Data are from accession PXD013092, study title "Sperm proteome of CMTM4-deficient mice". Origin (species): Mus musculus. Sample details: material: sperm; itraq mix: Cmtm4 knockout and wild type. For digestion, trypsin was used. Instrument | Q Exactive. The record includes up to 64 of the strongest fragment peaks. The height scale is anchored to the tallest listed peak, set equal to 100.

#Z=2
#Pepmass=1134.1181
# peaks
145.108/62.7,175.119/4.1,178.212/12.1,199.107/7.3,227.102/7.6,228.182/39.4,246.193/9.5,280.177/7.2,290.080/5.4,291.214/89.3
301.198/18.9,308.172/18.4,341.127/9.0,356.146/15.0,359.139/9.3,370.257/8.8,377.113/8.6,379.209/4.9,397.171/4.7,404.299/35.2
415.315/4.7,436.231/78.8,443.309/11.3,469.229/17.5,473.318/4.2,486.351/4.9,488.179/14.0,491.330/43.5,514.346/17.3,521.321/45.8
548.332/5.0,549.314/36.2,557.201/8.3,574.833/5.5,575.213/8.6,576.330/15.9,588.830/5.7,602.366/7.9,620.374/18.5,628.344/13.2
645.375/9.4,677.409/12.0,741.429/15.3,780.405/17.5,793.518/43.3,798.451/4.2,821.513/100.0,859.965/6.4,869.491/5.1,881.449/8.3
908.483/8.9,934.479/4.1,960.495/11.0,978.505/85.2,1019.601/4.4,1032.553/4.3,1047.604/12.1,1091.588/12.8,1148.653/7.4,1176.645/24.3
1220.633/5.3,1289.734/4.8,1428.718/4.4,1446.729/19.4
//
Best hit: [iTRAQ4plex]-YAGLK[iTRAQ4plex]PEELPTC[Carbamidomethyl]ESLK[iTRAQ4plex]
Reliability: 99%
Theoretical neutral mass: 2266.2244 Da
Precursor mass error: -1.2 ppm
Intensity explained: 84%
Cleavages seen: 14 of 15
Protein: Phosphoglycerate mutase 2 (Pgam2, O70250)
Residues the ladder does not order: P6-E7
Matched peaks:
| m/z | ion |
|---|---|
| 145.108 | tag ion |
| 199.107 | int. PT |
| 227.102 | int. PE |
| 280.177 | a1 |
| 290.080 | int. C[Carbamidomethyl]E |
| 291.214 | y1 |
| 308.172 | b1 |
| 341.127 | int. PTC[Carbamidomethyl]-H2O |
| 356.146 | int. PEE |
| 359.139 | int. PTC[Carbamidomethyl] |
| 370.257 | int. K[iTRAQ4plex]P |
| 377.113 | int. C[Carbamidomethyl]ES |
| 379.209 | b2 |
| 404.299 | y2 |
| 436.231 | b3 |
| 443.309 | int. GLK[iTRAQ4plex] |
| 469.229 | int. PEEL |
| 473.318 | y3-H2O |
| 488.179 | int. PTC[Carbamidomethyl]E |
| 491.330 | y3 |
| 514.346 | int. AGLK[iTRAQ4plex] |
| 521.321 | a4 |
| 549.314 | b4 |
| 575.213 | int. PTC[Carbamidomethyl]ES |
| 588.830 | b8++ |
| 602.366 | y4-H2O |
| 620.374 | y4 |
| 628.344 | int. K[iTRAQ4plex]PEE |
| 645.375 | b9++ |
| 780.405 | y5 |
| 793.518 | a5 |
| 821.513 | b5 |
| 859.965 | y12++ |
| 881.449 | y6 |
| 960.495 | y7-H2O |
| 978.505 | y7 |
| 1047.604 | b7 |
| 1091.588 | y8 |
| 1148.653 | a8 |
| 1176.645 | b8 |
| 1220.633 | y9 |
| 1289.734 | b9 |
| 1428.718 | y11-H2O |
| 1446.729 | y11 |